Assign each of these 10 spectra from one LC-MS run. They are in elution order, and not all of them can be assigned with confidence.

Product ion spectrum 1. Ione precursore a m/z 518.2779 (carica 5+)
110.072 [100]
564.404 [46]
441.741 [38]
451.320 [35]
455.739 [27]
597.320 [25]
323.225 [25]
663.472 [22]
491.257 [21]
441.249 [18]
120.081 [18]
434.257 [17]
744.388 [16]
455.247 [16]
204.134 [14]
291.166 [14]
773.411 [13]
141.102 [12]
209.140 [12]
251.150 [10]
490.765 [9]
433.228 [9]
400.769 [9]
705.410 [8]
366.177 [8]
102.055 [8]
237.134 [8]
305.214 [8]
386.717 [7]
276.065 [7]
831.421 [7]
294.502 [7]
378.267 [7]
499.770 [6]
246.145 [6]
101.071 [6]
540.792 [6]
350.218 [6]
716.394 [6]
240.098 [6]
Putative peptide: (tmtpro)-QQTQHAVEGDC(cam)DIHVLK(tmtpro) with an M+1 precursor
Est. probability: 0.90
Annotated peaks:
101.07	immonium Q
102.06	immonium E
110.07	immonium H
209.14	int. HV-CO
237.13	int. HV
251.15	int. IH
276.07	int. DC(cam)
305.21	intact tag
350.22	int. IHV
366.18	int. DIH
400.77	y4++
451.32	y1
455.25	b5-H2O++
455.74	b5-NH3++
490.77	b6-H2O++
491.26	b6-NH3++
499.77	b6++
540.79	b7-NH3++
564.40	y2
663.47	y3
773.41	b4-NH3

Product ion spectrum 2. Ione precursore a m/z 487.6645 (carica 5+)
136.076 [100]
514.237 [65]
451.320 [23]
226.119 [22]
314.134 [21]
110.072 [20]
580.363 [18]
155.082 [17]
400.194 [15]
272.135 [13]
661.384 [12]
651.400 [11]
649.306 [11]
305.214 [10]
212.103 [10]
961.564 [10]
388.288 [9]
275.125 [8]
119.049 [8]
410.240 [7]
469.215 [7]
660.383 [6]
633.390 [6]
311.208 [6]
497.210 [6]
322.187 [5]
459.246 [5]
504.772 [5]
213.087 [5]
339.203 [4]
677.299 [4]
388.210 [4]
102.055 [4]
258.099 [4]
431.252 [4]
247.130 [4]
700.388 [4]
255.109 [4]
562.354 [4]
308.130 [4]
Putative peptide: RDQNYPGAIAIHHPNVAEK(tmtpro)
Est. probability: 0.90
Annotated peaks:
102.06	immonium E
110.07	immonium H
136.08	immonium Y
155.08	int. PG
212.10	int. PN
226.12	int. PGA
247.13	int. HH-CO
255.11	b2-NH3
272.14	b2
275.13	int. HH
305.21	intact tag
322.19	int. AIH
339.20	int. PGAI
388.21	int. IHH
400.19	b3
410.24	int. PGAIA
451.32	y1
459.25	int. AIHH
497.21	b4-NH3
514.24	b4
562.35	y2-H2O
580.36	y2
633.39	y3-H2O
649.31	a5
651.40	y3
677.30	b5
961.56	y6

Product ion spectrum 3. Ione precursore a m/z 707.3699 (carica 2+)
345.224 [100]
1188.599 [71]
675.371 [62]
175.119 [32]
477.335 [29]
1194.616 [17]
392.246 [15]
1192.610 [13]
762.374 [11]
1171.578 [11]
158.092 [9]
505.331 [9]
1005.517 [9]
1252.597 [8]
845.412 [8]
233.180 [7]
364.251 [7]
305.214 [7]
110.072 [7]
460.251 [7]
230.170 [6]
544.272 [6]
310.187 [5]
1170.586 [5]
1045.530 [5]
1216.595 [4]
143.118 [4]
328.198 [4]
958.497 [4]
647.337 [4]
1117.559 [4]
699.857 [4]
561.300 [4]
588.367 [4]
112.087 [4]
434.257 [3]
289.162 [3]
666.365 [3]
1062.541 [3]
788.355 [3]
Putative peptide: (tmtpro)-SIM(ox)GGSTDGLR
Est. probability: 0.99
Annotated peaks:
112.09	immonium R-NH3
158.09	y1-NH3
175.12	y1
305.21	intact tag
328.20	y3-NH3
345.22	y3
364.25	a1
392.25	b1
460.25	y4
477.34	a2
505.33	b2
544.27	y5-NH3
561.30	y5
588.37	b3-CH4SO
675.37	prec-CH4SO++
762.37	y8
845.41	y9-CH4SO
958.50	y10-CH4SO
1005.52	b8-CH4SO
1062.54	b9-CH4SO

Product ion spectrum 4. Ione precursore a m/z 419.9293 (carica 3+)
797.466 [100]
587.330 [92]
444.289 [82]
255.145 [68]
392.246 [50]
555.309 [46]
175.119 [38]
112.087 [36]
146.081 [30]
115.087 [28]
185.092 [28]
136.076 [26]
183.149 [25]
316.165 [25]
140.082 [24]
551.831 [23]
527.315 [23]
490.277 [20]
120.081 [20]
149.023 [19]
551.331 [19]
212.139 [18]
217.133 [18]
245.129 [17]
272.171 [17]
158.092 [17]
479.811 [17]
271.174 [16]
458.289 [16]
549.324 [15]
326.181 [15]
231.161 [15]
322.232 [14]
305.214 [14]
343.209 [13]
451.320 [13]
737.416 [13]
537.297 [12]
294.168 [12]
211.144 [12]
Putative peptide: (tmtpro)-RPLPFAPR
Est. probability: 0.99
Annotated peaks:
112.09	immonium R-NH3
120.08	immonium F
158.09	y1-NH3
175.12	y1
183.15	int. PL-CO
211.14	int. PL
217.13	int. PF-CO
231.16	b1++
245.13	int. PF
255.15	y2-NH3
271.17	b2-NH3++
272.17	y2
294.17	y5++
305.21	intact tag
316.17	int. PFA
326.18	y3-NH3
343.21	y3
458.29	b5++
490.28	y4
587.33	y5
797.47	y7

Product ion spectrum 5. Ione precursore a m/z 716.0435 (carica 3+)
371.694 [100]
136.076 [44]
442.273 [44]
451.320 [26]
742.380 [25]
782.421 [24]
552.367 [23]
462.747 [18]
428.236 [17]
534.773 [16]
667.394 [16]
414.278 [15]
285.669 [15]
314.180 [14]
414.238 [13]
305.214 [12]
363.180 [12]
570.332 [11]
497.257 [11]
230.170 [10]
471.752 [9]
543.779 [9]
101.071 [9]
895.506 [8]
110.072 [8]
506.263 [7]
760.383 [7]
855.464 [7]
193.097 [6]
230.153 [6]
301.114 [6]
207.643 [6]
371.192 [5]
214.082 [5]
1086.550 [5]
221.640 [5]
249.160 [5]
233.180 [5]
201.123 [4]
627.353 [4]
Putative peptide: (tmtpro)-HQGDLSSGYLDDTK(tmtpro) with an M+2 precursor
Est. probability: 0.99
Annotated peaks:
101.07	immonium Q
110.07	immonium H
136.08	immonium Y
201.12	int. LS
221.64	b1++
285.67	b2++
301.11	int. QGD
305.21	intact tag
314.18	b3++
363.18	b4-NH3++
371.69	b4++
414.28	a1
428.24	b5++
442.27	b1
451.32	y1
462.75	b6-H2O++
471.75	b6++
506.26	b7-H2O++
534.77	b8-H2O++
543.78	b8++
552.37	y2
570.33	b2
627.35	b3
667.39	y3
742.38	b4
782.42	y4
855.46	b5
895.51	y5
1086.55	b8

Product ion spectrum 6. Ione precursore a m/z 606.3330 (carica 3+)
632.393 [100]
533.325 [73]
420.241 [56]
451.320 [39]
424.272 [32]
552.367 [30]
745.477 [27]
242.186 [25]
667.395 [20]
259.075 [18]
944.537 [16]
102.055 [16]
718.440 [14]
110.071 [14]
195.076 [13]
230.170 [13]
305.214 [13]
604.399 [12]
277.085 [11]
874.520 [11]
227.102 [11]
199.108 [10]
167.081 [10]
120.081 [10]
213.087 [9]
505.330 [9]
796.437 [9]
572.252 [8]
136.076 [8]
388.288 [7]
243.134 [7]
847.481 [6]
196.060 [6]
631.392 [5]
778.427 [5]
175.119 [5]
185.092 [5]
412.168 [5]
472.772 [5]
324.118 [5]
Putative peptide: (tmtpro)-DIVIEM(ox)EDTK(tmtpro)
Est. probability: 0.99
Annotated peaks:
102.06	immonium E
243.13	int. IE
259.08	int. EM(ox)-H2O
277.09	int. EM(ox)
305.21	intact tag
420.24	b1
451.32	y1
505.33	a2
533.33	b2
552.37	y2
604.40	a3
632.39	b3
667.40	y3
745.48	b4
778.43	y4-H2O
796.44	y4
874.52	b5

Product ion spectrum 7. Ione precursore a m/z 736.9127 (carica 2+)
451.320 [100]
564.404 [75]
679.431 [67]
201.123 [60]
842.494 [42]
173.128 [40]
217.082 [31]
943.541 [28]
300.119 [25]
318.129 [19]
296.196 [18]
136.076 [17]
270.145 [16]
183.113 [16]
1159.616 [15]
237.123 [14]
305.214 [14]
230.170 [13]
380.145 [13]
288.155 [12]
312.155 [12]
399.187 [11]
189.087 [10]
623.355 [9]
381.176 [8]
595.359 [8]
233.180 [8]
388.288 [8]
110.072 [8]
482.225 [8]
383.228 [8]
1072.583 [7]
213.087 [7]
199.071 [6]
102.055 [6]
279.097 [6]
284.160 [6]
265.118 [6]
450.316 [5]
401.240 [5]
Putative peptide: LSISETYDLK(tmtpro)
Est. probability: 0.99
Annotated peaks:
102.06	immonium E
136.08	immonium Y
173.13	a2
183.11	b2-H2O
189.09	int. SE-CO
199.07	int. SE-H2O
201.12	b2
217.08	int. SE
237.12	int. TY-CO
265.12	int. TY
270.15	int. SIS-H2O
279.10	int. YD
288.16	int. SIS
296.20	b3-H2O
300.12	int. SET-H2O
305.21	intact tag
318.13	int. SET
380.15	int. TYD
383.23	b4-H2O
401.24	b4
451.32	y1
564.40	y2
679.43	y3
842.49	y4
943.54	y5
1072.58	y6
1159.62	y7

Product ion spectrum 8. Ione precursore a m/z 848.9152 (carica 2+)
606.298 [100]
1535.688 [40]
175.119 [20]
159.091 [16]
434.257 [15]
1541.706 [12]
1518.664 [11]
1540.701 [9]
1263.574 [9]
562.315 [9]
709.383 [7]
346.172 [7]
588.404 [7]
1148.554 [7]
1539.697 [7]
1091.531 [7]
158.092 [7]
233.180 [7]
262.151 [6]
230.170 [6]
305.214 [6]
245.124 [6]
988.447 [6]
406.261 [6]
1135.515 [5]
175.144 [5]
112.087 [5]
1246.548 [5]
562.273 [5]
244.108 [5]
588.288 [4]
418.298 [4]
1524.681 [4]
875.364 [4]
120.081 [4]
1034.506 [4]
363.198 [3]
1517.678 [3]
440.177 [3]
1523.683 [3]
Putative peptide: (tmtpro)-EQFLD(-h2o)GDGWTSR
Est. probability: 0.45
Could also be: (tmtpro)-EQFLDGD(-h2o)GWTSR (prob. 0.45)
Annotated peaks, taking the likeliest candidate:
112.09	immonium R-NH3
120.08	immonium F
158.09	y1-NH3
159.09	immonium W
175.12	y1
244.11	int. GW
245.12	y2-NH3
262.15	y2
305.21	intact tag
346.17	y3-NH3
363.20	y3
406.26	a1
434.26	b1
562.32	b2
588.29	y5-H2O
606.30	y5
709.38	b3
875.36	y8
988.45	y9
1091.53	b7
1135.52	y10
1148.55	b8
1246.55	y11-NH3
1263.57	y11

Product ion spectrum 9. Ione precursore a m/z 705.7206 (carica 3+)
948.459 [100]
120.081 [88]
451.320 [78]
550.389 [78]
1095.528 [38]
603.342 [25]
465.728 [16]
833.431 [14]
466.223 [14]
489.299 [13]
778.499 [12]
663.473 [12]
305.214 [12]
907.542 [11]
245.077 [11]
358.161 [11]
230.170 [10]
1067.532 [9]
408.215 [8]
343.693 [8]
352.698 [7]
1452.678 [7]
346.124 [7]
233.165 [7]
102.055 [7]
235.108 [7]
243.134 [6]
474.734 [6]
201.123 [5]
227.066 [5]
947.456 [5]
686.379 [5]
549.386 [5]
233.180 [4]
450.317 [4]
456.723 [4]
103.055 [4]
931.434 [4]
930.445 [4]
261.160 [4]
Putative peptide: (tmtpro)-PSNTEDFIEDIVK(tmtpro)
Est. probability: 0.99
Annotated peaks:
102.06	immonium E
120.08	immonium F
227.07	int. ED-H2O
233.17	int. FI-CO
243.13	int. IE
245.08	int. ED
261.16	int. FI
305.21	intact tag
346.12	int. TED
358.16	int. IED
451.32	y1
489.30	b2
550.39	y2
603.34	b3
663.47	y3
686.38	b4-H2O
778.50	y4
833.43	b5
907.54	y5
930.45	b6-H2O
931.43	b6-NH3
948.46	b6
1067.53	a7
1095.53	b7
1452.68	b10

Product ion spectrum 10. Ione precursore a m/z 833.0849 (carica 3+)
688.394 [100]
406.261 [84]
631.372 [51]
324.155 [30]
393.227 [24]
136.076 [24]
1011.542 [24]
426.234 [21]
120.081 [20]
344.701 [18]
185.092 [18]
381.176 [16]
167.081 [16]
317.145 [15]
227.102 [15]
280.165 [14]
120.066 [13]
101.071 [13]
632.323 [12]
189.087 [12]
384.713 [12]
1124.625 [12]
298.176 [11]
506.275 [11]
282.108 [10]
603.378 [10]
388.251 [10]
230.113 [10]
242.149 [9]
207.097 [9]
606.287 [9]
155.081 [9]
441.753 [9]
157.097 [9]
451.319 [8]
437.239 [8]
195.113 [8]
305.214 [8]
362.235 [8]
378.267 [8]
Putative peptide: (tmtpro)-TPQGPPEIYSDTQFPSLQST
Est. probability: 0.90
Annotated peaks:
101.07	immonium Q
120.07	y1
120.08	immonium F
136.08	immonium Y
155.08	int. GP
157.10	int. PS-CO
167.08	int. PS-H2O
185.09	int. PS
189.09	y2-H2O
195.11	int. PP
207.10	y2
227.10	int. PE
230.11	int. TQ
242.15	int. LQ
280.17	int. PSL-H2O
298.18	int. PSL
305.21	intact tag
317.15	y3-H2O
324.16	int. PPE
378.27	a1
381.18	int. GPPE
406.26	b1
426.23	int. PSLQ
437.24	int. PPEI
603.38	a3
606.29	int. PQGPPE
631.37	b3
632.32	y6
688.39	b4
1011.54	b7
1124.63	b8

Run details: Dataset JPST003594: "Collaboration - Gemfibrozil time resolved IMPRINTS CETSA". Sample species: Homo sapiens. Conditions of this sample: strain: PC3; fraction: 5. Protease used: trypsin. For these measurements the instrument was Q Exactive and fragmentation was done by HCD.